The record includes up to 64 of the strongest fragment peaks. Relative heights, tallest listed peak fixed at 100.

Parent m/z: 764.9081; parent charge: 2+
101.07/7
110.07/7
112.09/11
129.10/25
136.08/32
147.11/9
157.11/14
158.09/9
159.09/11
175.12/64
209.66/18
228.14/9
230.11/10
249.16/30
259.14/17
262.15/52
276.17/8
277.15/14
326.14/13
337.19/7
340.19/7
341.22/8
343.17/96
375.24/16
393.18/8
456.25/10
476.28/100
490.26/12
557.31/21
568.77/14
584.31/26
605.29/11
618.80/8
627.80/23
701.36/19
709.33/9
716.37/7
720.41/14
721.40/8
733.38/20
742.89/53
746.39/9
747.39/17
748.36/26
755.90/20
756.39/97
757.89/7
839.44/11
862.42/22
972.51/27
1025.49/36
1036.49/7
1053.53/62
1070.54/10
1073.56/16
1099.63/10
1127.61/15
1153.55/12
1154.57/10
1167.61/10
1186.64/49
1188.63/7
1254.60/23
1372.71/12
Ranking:
1. RAEITPANAD[Methyl]TVTR, speculative
2. RAE[Methyl]ITPANADTVTR, speculative
Same sequence; the site is what is uncertain.
Precursor neutral mass: 1527.802 Da
Ions assigned (first sequence):
mz,ion
112.09,R-NH3 immonium
157.11,y1-H2O
158.09,y1-NH3
175.12,y1
228.14,b2
259.14,y2-NH3
276.17,y2
375.24,y3
476.28,y4
755.90,precursor-H2O++
756.39,precursor-NH3++
1053.53,b10
1154.57,b11
1372.71,y13

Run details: The proteins underwent trypsin digestion. Instrument | Q Exactive HF.